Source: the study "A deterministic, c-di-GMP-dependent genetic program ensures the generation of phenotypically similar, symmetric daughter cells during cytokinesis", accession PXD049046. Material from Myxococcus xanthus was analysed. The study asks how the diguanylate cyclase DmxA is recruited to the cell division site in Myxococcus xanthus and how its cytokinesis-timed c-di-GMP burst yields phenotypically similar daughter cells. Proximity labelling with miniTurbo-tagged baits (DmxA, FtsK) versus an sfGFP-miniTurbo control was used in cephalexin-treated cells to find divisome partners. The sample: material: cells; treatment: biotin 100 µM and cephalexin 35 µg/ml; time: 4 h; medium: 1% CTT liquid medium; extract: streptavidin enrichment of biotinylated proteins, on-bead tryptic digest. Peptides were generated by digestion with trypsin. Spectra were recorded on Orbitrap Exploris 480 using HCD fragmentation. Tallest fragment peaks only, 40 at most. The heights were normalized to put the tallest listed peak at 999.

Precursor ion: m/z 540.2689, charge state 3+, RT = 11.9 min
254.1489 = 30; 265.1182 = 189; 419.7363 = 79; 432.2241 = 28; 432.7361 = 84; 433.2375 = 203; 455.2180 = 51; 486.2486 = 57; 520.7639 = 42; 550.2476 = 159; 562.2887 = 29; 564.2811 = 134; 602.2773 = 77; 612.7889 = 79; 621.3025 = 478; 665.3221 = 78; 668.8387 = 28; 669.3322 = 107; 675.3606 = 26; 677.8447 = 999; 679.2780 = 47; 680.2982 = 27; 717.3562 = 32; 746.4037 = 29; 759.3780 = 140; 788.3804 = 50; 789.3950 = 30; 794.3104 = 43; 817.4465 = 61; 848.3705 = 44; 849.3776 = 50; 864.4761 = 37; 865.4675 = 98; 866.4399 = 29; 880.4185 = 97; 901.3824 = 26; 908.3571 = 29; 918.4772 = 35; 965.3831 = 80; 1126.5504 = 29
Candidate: TYLNSSDREHLQR
Assignment confidence: confident
PTMs: none; Elemental formula: C67H107N23O24; Monoisotopic mass: 1617.7859 Da; Precursor error: -0.7 ppm; Explained intensity: 59%; Order not shown by the fragments: S6-D7, R8-H10, L11-R13
Annotated peaks:
* 419.7363 = y6++
* 520.7639 = y8++
* 564.2811 = y9++
* 621.3025 = y10++
* 677.8447 = y11++
* 759.3780 = y12++
* 265.1182 = b2+
* 602.2773 = b10++
* 612.7889 = y10-NH3++
* 668.8387 = y11-H2O++
* 669.3322 = y11-NH3++